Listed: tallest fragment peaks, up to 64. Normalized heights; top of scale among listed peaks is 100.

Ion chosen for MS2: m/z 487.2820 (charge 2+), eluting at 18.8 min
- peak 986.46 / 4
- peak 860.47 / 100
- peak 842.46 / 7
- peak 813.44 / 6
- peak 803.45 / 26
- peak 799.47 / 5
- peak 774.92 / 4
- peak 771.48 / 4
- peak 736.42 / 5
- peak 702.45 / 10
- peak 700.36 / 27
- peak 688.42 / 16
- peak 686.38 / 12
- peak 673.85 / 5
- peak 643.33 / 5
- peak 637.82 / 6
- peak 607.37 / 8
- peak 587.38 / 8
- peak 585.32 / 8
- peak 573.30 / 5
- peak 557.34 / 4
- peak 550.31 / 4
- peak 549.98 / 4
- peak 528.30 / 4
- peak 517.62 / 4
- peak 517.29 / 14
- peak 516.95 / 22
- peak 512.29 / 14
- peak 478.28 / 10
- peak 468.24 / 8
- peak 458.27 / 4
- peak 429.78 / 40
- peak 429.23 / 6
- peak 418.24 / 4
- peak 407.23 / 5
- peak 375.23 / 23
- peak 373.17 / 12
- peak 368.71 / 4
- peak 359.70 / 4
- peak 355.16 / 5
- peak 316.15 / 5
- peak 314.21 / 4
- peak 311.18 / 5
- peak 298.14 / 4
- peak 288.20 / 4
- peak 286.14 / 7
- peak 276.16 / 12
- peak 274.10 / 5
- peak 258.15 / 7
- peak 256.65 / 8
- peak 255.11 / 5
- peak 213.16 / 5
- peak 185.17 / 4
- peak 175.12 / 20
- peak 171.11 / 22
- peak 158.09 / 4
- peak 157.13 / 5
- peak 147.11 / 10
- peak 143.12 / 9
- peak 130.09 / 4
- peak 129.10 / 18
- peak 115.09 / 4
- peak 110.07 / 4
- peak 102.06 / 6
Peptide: IGDTVLVEK
Confidence: 0.99
Modified residues: none
Chemical formula: C43H76N10O15
Precursor mass error: +0.3 ppm
Cleavages seen: 7 of 8
Protein: DNA ligase (ligA, B2UL69)
Location: 416-424
Species: Akkermansia muciniphila
Measured neutral mass: 972.549 Da
Order not fixed by the main ion series: V5-L6
Interpreted peaks:
- peak 986.46 / 4 n/a
- peak 860.47 / 100 y8
- peak 842.46 / 7 y8-H2O
- peak 813.44 / 6 n/a
- peak 803.45 / 26 y7
- peak 799.47 / 5 n/a
- peak 774.92 / 4 n/a
- peak 771.48 / 4 n/a
- peak 736.42 / 5 n/a
- peak 702.45 / 10 n/a
- peak 700.36 / 27 n/a
- peak 688.42 / 16 y6
- peak 686.38 / 12 n/a
- peak 673.85 / 5 n/a
- peak 643.33 / 5 n/a
- peak 637.82 / 6 n/a
- peak 607.37 / 8 n/a
- peak 587.38 / 8 y5
- peak 585.32 / 8 n/a
- peak 573.30 / 5 n/a
- peak 557.34 / 4 n/a
- peak 550.31 / 4 n/a
- peak 549.98 / 4 n/a
- peak 528.30 / 4 n/a
- peak 517.62 / 4 n/a
- peak 517.29 / 14 n/a
- peak 516.95 / 22 n/a
- peak 512.29 / 14 n/a
- peak 478.28 / 10 p-H2O²⁺
- peak 468.24 / 8 b5-H2O
- peak 458.27 / 4 n/a
- peak 429.78 / 40 n/a
- peak 429.23 / 6 int. DTVL
- peak 418.24 / 4 n/a
- peak 407.23 / 5 n/a
- peak 375.23 / 23 y3
- peak 373.17 / 12 int. GDTV
- peak 368.71 / 4 n/a
- peak 359.70 / 4 n/a
- peak 355.16 / 5 n/a
- peak 316.15 / 5 int. DTV
- peak 314.21 / 4 int. TVL
- peak 311.18 / 5 n/a
- peak 298.14 / 4 int. DTV-H2O
- peak 288.20 / 4 n/a
- peak 286.14 / 7 b3
- peak 276.16 / 12 y2
- peak 274.10 / 5 int. GDT
- peak 258.15 / 7 a3
- peak 256.65 / 8 n/a
- peak 255.11 / 5 n/a
- peak 213.16 / 5 int. VL
- peak 185.17 / 4 int. VL-CO
- peak 175.12 / 20 n/a
- peak 171.11 / 22 b2
- peak 158.09 / 4 n/a
- peak 157.13 / 5 n/a
- peak 147.11 / 10 y1
- peak 143.12 / 9 a2
- peak 130.09 / 4 y1-NH3
- peak 129.10 / 18 y1-H2O
- peak 115.09 / 4 n/a
- peak 110.07 / 4 n/a
- peak 102.06 / 6 imm. E
Probable co-eluting peptide: DRTSLLIR, charge 2, m/z 487.29; its peaks: 175.12 (y1), 288.20 (y2), 573.30 (b5), 686.38 (b6), 702.45 (y6), 799.47 (b7)

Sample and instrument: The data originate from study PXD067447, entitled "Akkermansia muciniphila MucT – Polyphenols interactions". Source species: Akkermansia muciniphila ATCC BAA-835. The sample: strain: MucT (ATCC BAA-835); material: cells; medium: basal medium; treatment: vehicle control; time: 21 h. The digestion used trypsin. The measurements used Orbitrap Exploris 480 as the mass spectrometer and HCD for fragmentation.